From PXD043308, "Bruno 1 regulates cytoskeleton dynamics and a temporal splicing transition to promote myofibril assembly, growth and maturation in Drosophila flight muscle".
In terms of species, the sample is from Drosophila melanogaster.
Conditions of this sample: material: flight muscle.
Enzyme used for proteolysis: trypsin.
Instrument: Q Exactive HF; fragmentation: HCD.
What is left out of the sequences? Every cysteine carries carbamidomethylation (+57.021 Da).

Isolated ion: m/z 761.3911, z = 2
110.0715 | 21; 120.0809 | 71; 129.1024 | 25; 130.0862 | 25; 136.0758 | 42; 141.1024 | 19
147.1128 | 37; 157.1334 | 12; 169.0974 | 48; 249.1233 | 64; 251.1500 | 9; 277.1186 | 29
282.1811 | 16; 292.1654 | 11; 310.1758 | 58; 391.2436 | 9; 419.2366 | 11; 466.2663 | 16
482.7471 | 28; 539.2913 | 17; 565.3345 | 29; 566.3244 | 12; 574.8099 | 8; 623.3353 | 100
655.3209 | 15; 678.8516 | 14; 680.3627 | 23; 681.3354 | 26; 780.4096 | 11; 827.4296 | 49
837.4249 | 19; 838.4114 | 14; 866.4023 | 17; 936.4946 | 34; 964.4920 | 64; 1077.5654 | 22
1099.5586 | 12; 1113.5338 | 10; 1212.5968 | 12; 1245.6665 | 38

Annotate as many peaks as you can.
623.3353: y11++, 120.0809: imm. F, 964.4920: y8, 249.1233: a2, 310.1758: y2, 827.4296: y7, 169.0974: internal-PA, 136.0758: imm. Y, 1245.6665: y11, 147.1128: y1, 565.3345: y5, 277.1186: b2, 482.7471: y8++, 681.3354: internal-PALHFD, 129.1024: y1-H2O, 130.0862: y1-NH3, 680.3627: y6, 1077.5654: y9, 110.0715: imm. H, 141.1024: internal-PA-CO, 539.2913: y9++, 466.2663: y4, 282.1811: internal-PAL, 678.8516: y12-H2O++, 1212.5968: b11, 292.1654: y2-H2O, 1113.5338: b10, 251.1500: internal-LH, 574.8099: y10++

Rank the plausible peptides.
  FEPALHFDVGVYK | 99%

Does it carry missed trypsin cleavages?
None were missed.

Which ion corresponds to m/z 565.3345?
That's y5 at m/z 565.3345, in other words the last 5 residues (VGVYK), charge 1+.

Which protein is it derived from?
Protein Obscurin (Obsc, A8DYP0), residues 3714 to 3726.

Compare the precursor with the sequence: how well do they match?
The calculated m/z comes out at 761.3905, for an error of +0.8 ppm.